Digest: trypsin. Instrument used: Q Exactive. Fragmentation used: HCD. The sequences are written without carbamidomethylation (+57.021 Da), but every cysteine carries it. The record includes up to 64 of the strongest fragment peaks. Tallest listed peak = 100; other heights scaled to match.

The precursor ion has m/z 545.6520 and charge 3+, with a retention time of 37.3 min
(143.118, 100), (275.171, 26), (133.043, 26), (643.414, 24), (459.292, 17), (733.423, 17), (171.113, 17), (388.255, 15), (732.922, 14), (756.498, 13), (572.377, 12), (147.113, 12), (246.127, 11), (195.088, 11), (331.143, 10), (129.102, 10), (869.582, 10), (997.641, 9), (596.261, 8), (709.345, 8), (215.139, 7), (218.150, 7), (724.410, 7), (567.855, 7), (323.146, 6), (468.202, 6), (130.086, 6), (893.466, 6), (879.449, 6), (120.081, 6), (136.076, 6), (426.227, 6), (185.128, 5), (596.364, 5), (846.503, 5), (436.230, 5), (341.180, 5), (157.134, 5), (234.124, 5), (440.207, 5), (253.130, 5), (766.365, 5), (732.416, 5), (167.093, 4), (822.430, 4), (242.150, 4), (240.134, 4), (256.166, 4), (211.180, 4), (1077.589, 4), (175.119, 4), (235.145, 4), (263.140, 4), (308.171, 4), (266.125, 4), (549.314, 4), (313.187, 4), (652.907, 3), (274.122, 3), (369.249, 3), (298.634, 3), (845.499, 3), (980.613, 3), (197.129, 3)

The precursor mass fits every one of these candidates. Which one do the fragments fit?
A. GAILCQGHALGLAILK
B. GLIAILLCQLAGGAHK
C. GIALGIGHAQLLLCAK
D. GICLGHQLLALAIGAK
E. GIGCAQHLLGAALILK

D (GICLGHQLLALAIGAK).

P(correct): 0.99
Marked peaks:
m/z 147.113: y(1) +K
m/z 218.150: y(2) +A
m/z 275.171: y(3) +G
m/z 388.255: y(4) +I
m/z 459.292: y(5) +A
m/z 572.377: y(6) +L
m/z 643.414: y(7) +A
m/z 756.498: y(8) +L
m/z 869.582: y(9) +L
m/z 997.641: y(10) +Q
m/z 567.855: y(11)++ +H
m/z 596.364: y(12)++ +G
m/z 652.907: y(13)++ +L
m/z 732.922: y(14)++ +C
m/z 171.113: b(2) +GI
m/z 331.143: b(3) +C
m/z 766.365: b(7)
m/z 879.449: b(8) +L
m/z 129.102: y(1)-H2O
m/z 130.086: y(1)-NH3
m/z 980.613: y(10)-NH3
m/z 724.410: y(14)-NH3++
m/z 143.118: a(2)
m/z 157.134: internal-LA-CO
m/z 167.093: internal-GH-CO
m/z 185.128: internal-LA
m/z 195.088: internal-GH
m/z 242.150: internal-QL
m/z 246.127: internal-IC-CO
m/z 256.166: internal-ALA
m/z 266.125: internal-HQ
m/z 274.122: internal-IC
m/z 308.171: internal-LGH
m/z 313.187: internal-AIGA
m/z 323.146: internal-GHQ
m/z 369.249: internal-LALA
m/z 436.230: internal-LGHQ
m/z 468.202: internal-CLGH
m/z 133.043: imm(C(cam))
m/z 733.423: y(14)++ isotope